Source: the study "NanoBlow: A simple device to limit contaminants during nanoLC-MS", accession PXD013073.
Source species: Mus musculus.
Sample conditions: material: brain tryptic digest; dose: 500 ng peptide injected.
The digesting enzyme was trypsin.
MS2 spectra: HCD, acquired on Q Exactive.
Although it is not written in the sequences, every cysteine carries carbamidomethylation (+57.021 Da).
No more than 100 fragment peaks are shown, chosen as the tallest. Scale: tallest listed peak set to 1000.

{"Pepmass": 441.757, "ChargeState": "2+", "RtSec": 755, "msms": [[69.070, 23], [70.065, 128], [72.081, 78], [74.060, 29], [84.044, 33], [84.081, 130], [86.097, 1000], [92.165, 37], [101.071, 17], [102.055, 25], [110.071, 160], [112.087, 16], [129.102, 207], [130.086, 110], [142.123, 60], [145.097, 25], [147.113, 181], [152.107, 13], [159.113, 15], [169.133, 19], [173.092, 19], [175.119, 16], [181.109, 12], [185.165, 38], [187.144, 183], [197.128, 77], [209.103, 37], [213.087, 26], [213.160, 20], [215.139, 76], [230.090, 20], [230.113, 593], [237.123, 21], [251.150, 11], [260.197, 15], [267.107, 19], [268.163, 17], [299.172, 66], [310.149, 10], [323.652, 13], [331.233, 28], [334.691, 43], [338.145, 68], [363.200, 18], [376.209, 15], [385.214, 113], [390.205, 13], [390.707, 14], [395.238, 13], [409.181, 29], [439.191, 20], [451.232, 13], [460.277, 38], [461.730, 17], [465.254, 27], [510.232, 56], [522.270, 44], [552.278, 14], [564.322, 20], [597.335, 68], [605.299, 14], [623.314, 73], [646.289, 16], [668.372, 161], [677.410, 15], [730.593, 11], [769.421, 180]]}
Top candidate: ITAHEALK, probability 0.99
Mods: none; Theoretical neutral mass: 881.4971 Da; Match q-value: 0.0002; Protein: Calcium/calmodulin-dependent protein kinase type II subunit beta (Camk2b, P28652); Location: 261-268
Interpreted peaks: immonium T = 74.060 | immonium E-H2O = 84.044 | immonium K-NH3 = 84.081 | immonium L/I = 86.097 | immonium E = 102.055 | immonium H = 110.071 | y1-H2O = 129.102 | y1-NH3 = 130.086 | internal-TA-CO = 145.097 | y1 = 147.113 | internal-TA = 173.092 | internal-AH-CO = 181.109 | a2 = 187.144 | b2-H2O = 197.128 | internal-AH = 209.103 | b2 = 215.139 | y2 = 260.197 | internal-HE = 267.107 | b3-H2O = 268.163 | y5(2+) = 299.172 | internal-TAH = 310.149 | y3 = 331.233 | y6(2+) = 334.691 | internal-AHE = 338.145 | y7-H2O(2+) = 376.209 | y7(2+) = 385.214 | internal-AHEA = 409.181 | internal-TAHE = 439.191 | internal-HEAL = 451.232 | y4 = 460.277 | b5 = 552.278 | y5 = 597.335 | b6-H2O = 605.299 | b6 = 623.314 | y6 = 668.372 | y7 = 769.421